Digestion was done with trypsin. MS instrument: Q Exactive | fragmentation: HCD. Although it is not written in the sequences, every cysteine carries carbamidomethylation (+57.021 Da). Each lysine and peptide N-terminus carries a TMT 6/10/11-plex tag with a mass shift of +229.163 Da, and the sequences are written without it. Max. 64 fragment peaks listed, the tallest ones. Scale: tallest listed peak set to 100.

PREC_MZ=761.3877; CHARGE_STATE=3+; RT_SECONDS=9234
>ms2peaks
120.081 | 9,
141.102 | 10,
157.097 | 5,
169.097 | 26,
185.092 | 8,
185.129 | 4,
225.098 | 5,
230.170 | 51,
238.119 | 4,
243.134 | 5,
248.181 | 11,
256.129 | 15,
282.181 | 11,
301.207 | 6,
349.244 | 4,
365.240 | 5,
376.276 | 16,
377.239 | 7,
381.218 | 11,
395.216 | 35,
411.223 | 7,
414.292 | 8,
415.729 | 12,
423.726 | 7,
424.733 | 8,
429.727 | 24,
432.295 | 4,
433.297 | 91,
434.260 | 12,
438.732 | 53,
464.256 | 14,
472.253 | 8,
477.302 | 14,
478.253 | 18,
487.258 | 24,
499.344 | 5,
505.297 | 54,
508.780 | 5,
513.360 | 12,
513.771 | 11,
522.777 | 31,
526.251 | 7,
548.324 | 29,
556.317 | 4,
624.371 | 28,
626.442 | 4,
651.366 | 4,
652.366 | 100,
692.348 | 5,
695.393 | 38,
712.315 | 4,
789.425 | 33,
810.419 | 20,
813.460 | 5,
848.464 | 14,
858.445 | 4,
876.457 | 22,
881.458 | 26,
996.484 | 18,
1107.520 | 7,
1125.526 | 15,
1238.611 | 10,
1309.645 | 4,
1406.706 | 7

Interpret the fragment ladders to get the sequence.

The precursor is at m/z 761.3877, its charge is 3+, and its neutral mass is 2281.141 Da.

Series: y; read from: C-terminus; start: water plus a proton (19.018):
y1 376.276: +357.258 = K(+229.16)
y2 433.297: +57.021 = G
y3 548.324: +115.027 = D
y4 695.393: +147.069 = F
y5 810.419: +115.026 = D
y6 881.458: +71.039 = A
y7 996.484: +115.026 = D
y8 1125.526: +129.042 = E
y9 1238.611: +113.085 = L/I
y10 1309.645: +71.034 = A
y11 1406.706: +97.061 = P
Remaining mass between the last y ion and MH+: 875.44 = an unassigned stretch

From a start of one proton (1.007), the b ions read from the N-terminal end:
b1 377.239: +376.232 = F with the terminal +229.16
b2 434.260: +57.021 = G
b3 505.297: +71.037 = A
b4 652.366: +147.069 = F
b5 789.425: +137.059 = H
b6 876.457: +87.032 = S

Result: FGAFHSPALEDADFDGK, 2281.142 Da (calculated). These steps cannot tell L from I.

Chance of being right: 99%
Peak identities: imm F 120.081; internal-PA-CO 141.102; internal-SP-CO 157.097; internal-PA 169.097; internal-SP 185.092; internal-AL 185.129; internal-HS 225.098; tag ion 230.170; internal-SPA-H2O 238.119; internal-LE 243.134; internal-SPA 256.129; internal-PAL 282.181; a1 349.244; y1 376.276; b1 377.239; b5^2 395.216; internal-PALE 411.223; b6-H2O^2 429.727; y2 433.297; b2 434.260; b6^2 438.732; a3 477.302; b7-H2O^2 478.253; b7^2 487.258; b3 505.297; b8-H2O^2 513.771; b8^2 522.777; internal-PALED 526.251; y3 548.324; a4 624.371; b4 652.366; b11-H2O^2 692.348; y4 695.393; b5 789.425; y5 810.419; a6 848.464; b6-H2O 858.445; b6 876.457; y6 881.458; y7 996.484; y8-H2O 1107.520; y8 1125.526; y9 1238.611; y10 1309.645; y11 1406.706